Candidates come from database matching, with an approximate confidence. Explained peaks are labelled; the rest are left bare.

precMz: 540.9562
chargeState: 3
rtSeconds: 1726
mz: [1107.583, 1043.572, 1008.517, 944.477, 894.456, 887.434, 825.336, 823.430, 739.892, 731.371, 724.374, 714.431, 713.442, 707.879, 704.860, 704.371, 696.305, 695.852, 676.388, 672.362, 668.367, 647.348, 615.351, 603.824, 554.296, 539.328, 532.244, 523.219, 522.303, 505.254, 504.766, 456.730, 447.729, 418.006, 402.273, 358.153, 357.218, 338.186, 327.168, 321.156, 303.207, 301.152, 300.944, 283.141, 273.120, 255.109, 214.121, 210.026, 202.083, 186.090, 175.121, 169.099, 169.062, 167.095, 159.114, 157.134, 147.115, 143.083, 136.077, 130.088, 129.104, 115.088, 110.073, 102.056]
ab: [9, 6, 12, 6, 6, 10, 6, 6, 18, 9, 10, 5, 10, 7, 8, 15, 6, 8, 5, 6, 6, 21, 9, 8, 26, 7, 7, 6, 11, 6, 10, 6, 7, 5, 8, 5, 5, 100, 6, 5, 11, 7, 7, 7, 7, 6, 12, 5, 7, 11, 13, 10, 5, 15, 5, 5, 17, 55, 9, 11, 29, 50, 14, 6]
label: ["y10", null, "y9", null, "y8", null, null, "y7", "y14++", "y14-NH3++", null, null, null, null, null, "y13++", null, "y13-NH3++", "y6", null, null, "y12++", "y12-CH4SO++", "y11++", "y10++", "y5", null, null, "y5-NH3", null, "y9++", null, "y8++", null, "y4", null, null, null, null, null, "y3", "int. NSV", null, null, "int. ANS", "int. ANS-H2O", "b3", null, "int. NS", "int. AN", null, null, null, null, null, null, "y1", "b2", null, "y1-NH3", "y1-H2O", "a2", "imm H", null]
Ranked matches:
1. AAANSVVNAM(+15.99)HHVGVK: 99%
Chemical formula: C68H113N23O21S
Monoisotopic mass: 1619.8202 Da
Share of listed intensity explained: 57%
From protein: NAD(P)H-binding protein (C122C_0846, A0A9Q3XVR1)
Residues: 74-89
Protein's organism: Leuconostoc gasicomitatum
Measured neutral mass: 1619.847 Da
Order not shown by the fragments: G14-V15

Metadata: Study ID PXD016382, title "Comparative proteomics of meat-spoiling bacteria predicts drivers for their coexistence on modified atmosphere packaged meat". enzyme=trypsin. Fragment spectra were generated by HCD and measured on Q Exactive HF-X.